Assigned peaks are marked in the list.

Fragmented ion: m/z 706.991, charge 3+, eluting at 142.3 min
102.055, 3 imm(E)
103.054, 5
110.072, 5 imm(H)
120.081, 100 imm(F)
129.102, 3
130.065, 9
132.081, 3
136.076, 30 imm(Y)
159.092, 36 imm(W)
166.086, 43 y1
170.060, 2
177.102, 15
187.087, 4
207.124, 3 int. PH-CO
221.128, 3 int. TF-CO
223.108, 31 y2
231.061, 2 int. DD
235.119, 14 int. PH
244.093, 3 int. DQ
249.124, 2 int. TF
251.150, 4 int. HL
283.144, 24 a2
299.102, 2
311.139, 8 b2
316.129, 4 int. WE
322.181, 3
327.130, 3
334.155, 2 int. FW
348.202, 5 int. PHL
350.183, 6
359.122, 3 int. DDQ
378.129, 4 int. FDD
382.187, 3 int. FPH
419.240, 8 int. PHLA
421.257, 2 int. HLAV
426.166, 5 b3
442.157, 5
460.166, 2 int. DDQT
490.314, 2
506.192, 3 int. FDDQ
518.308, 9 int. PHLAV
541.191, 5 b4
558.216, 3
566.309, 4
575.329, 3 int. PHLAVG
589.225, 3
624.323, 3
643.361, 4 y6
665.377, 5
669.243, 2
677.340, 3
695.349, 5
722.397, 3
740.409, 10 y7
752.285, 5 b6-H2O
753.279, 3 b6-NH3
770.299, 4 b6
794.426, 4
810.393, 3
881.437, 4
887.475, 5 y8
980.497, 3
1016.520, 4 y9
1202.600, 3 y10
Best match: YFDDQTFWEFPHLAVGF (prob. 99%)
Mods: none
Monoisotopic mass: 2117.9523 Da
Share of listed intensity explained: 79%
Backbone bonds with an ion: 11 of 16
Protein: Blood group Rh(D) polypeptide (Rhd, Q8CF94)
Protein positions: 402-418
Protein's organism: Mus musculus
Measured neutral mass: 2117.951 Da
Order not shown by the fragments: Y1-F2, Q5-T6, H12-V15

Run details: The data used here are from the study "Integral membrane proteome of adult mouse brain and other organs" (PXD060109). Taxonomy: Mus musculus. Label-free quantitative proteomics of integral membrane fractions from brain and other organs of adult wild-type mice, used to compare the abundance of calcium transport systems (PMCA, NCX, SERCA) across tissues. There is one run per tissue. Experimental condition: genotype: wild type; material: heart; extract: integral membrane fraction (carbonate-extracted); time: adult. The proteins were cleaved with trypsin.